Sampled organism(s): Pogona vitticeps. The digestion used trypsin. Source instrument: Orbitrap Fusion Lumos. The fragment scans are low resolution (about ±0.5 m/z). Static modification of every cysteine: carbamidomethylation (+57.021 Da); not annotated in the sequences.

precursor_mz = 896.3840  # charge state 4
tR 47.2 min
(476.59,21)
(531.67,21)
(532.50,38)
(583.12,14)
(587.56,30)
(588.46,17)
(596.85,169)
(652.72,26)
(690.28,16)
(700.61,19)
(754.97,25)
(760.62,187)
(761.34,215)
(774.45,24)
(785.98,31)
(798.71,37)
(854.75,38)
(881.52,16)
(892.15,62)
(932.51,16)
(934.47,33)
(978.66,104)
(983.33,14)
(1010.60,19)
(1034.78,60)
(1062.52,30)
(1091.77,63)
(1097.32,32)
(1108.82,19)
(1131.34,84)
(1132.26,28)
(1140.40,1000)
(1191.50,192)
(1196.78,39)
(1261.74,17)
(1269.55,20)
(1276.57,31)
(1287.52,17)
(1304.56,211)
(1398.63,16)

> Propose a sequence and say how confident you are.
CVDRNECQEIPNICSHGDCIDREGGYICR
Reliability: confident, 99%
Other contenders: none close

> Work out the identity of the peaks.
y19+++ (760.62) | b6+ (774.45) | y13++ (785.98) | y14++ (854.75) | parent-H2O++++ (892.15) | b7+ (934.47) | y8+ (1010.60) | y17++ (1034.78) | b8+ (1062.52) | y18++ (1091.77) | y19++ (1140.40) | b9+ (1191.50) | y20++ (1196.78) | a10+ (1276.57) | b10+ (1304.56)